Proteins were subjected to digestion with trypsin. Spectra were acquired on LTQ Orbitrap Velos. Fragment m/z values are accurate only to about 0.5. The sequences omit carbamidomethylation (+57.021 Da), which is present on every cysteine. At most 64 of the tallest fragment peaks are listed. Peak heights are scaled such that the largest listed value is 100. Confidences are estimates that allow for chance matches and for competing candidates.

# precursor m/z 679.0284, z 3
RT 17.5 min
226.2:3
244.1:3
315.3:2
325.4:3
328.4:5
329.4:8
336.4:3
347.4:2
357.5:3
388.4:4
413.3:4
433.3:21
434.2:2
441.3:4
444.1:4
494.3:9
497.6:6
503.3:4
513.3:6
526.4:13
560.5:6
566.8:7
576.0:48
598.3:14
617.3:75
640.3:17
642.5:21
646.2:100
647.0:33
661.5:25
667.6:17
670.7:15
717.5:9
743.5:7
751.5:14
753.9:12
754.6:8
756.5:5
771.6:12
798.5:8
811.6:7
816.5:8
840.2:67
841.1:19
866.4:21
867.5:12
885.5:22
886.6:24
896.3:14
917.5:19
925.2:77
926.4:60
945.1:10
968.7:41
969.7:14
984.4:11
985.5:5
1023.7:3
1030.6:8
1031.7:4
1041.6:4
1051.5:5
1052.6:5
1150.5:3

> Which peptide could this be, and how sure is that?
VSGLGDKVEVGKDQEFTVK
Reliability: high
Other contenders: -

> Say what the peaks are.
347.4	y3
494.3	y4
751.5	y6
866.4	y7
1051.5	y9
526.4	y9^2
1150.5	y10
576.0	y10^2
753.9	y13^2
811.6	y14^2
840.2	y15^2
598.3	y16^3
925.2	y17^2
617.3	y17^3
968.7	y18^2
646.2	y18^3
244.1	b3
756.5	b8
885.5	b9
984.4	b10
1041.6	b11
771.6	b15^2
945.1	b18^2
226.2	b3-18
1023.7	b11-18
886.6	b17-18^2
640.3	y11^2 or b7-17
867.5	y7 isotope
985.5	b10 isotope

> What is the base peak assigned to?
The signal at m/z 646.2 is annotated y18^3: the last 18 residues (SGLGDKVEVGKDQEFTVK), charge 3+.